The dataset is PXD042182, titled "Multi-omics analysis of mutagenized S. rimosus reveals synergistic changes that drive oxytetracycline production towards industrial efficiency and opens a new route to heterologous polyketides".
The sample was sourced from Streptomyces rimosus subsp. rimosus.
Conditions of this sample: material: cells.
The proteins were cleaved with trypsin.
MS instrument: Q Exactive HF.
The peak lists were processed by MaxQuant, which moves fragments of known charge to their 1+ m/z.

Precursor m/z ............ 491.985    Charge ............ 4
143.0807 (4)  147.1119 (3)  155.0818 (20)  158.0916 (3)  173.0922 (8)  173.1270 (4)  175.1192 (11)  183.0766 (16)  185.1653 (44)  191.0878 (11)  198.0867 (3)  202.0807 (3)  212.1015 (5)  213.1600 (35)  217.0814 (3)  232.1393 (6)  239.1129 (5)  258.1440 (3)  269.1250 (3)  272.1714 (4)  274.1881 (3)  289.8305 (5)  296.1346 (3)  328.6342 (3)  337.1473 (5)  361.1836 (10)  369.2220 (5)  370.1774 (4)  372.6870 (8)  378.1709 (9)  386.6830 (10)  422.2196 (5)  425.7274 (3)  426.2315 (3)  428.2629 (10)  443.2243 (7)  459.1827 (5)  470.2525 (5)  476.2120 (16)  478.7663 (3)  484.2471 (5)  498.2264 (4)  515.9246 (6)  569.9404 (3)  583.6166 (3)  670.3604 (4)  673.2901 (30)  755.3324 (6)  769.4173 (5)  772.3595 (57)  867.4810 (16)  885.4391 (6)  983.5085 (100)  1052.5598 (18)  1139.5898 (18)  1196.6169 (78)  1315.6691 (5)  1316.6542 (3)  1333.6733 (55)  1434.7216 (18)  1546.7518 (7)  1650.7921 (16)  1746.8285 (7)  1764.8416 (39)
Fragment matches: {"1196.62": "y13", "1333.67": "y14", "1764.84": "y19", "1139.59": "y12", "1052.56": "y11", "1434.72": "y15", "183.08": "b2-H2O", "867.48": "y8", "1650.79": "y17", "175.12": "y1", "173.09": "a2", "1546.75": "y16-NH3", "1746.83": "y19-H2O", "369.22": "y3", "239.11": "int TH", "289.83": "y8+++", "1315.67": "y14-H2O", "272.17": "y2", "1316.65": "y14-NH3", "202.08": "int GGS", "569.94": "y18+++", "296.13": "int THG", "425.73": "y8-NH3++", "158.09": "y1-NH3", "217.08": "int SE"}
Best hit: EAGGSETHGSGGAPTGSRPPR
Certainty: secure
Also possible: none
Theoretical neutral mass: 1963.9096 Da
Matched intensity: 43%
Bond coverage: 12 of 20
From protein: Formate dehydrogenase-O major subunit (fdoG, A0ABY3ZCY6)
Residues: 358-378
Species: Streptomyces rimosus
Observed mass: 1963.911 Da
Stretches of unproven order: E1-A2, S5-E6, G11-A13, P14-R18